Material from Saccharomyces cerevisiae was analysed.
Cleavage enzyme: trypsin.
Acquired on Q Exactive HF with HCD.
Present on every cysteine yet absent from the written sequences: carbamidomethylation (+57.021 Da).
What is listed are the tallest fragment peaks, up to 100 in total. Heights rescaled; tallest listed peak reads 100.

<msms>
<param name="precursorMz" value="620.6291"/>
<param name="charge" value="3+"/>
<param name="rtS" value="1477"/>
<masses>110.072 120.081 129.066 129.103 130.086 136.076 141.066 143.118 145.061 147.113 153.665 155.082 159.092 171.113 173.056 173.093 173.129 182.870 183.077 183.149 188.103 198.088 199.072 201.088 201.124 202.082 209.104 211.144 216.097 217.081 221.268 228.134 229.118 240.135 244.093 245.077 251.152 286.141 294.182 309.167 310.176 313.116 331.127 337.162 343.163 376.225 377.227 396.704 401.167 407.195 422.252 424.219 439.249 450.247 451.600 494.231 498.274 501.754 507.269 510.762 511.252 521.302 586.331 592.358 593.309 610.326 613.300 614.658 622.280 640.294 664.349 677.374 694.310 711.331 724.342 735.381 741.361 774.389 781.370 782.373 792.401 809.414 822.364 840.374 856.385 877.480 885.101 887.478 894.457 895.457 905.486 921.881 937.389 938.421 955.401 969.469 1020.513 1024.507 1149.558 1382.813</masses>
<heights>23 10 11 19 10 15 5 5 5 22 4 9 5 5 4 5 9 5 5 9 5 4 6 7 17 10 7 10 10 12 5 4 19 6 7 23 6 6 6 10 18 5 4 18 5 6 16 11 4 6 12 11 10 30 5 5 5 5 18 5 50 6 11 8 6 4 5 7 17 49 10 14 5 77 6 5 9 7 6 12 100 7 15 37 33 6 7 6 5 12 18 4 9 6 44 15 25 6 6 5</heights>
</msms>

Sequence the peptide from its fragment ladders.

Precursor at m/z 620.6291 and 3+, hence neutral mass 1858.865 Da.

y fragments, read from the C-terminus, starting with one water and one proton (19.018):
y1 147.113: +128.095 = K
y2 310.176: +163.063 = Y
y3 424.219: +114.043 = N
y4 511.252: +87.033 = S
y5 640.294: +129.042 = E
y6 711.331: +71.037 = A
y7 840.374: +129.043 = E
y8 955.401: +115.027 = D
The gap from the last y ion to the whole peptide (MH+) is 904.47, which corresponds to a stretch that the mass alone does not identify

b series from the N-terminal end, starting value H+ (1.007):
b 129.066: +128.059 = a gap (could be Q, or A + G, in either order)
b 337.162: +208.096 = a gap (could be A + H, in either order)
b 450.247: +113.085 = L/I
b 507.269: +57.022 = G
b 677.374: +170.105 = a gap (could be A + V, or G + L/I, in either order)
b 792.401: +115.027 = D
b 905.486: +113.085 = L/I
b 1020.513: +115.027 = D
b 1149.558: +129.045 = E

These singly charged ions give only part of the sequence: <128.059><208.096>LG<170.105>DLDEAESNYK. Read L as L or I.

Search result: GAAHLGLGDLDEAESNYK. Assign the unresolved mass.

GA accounts for the 128.059 gap (calc. 128.059).
AH accounts for the 208.096 gap (calc. 208.096).
LG accounts for the 170.105 gap (calc. 170.106).
Total: 1858.870 Da calculated, 1858.865 Da from the precursor.

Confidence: confident, 99%
Assigned peaks: 110.072 (H immonium) | 129.066 (b2) | 129.103 (y1-H2O) | 130.086 (y1-NH3) | 136.076 (Y immonium) | 143.118 (int LG-CO) | 145.061 (int GD-CO) | 147.113 (y1) | 171.113 (int LG) | 173.056 (int GD) | 173.093 (int EA-CO) | 183.077 (int EA-H2O) | 199.072 (int ES-H2O) | 201.088 (int EA) | 201.124 (int DL-CO) | 202.082 (int SN) | 209.104 (int AH) | 217.081 (int ES) | 228.134 (int GLG) | 229.118 (int DL) | 245.077 (int DE) | 251.152 (int HL) | 286.141 (int LGD) | 309.167 (a4) | 310.176 (y2) | 313.116 (int ESN-H2O) | 331.127 (int ESN) | 337.162 (b4) | 343.163 (int GLGD) | 396.704 (b9++) | 401.167 (int GDLD) | 407.195 (y3-NH3) | 422.252 (a5) | 424.219 (y3) | 450.247 (b5) | 501.754 (b11-H2O++) | 507.269 (b6) | 510.762 (b11++) | 511.252 (y4) | 622.280 (y5-H2O) | 640.294 (y5) | 677.374 (b8) | 694.310 (y6-NH3) | 711.331 (y6) | 774.389 (b9-H2O) | 792.401 (b9) | 822.364 (y7-H2O) | 840.374 (y7) | 887.478 (b10-H2O) | 905.486 (b10) | 937.389 (y8-H2O) | 955.401 (y8) | 1020.513 (b11) | 1149.558 (b12)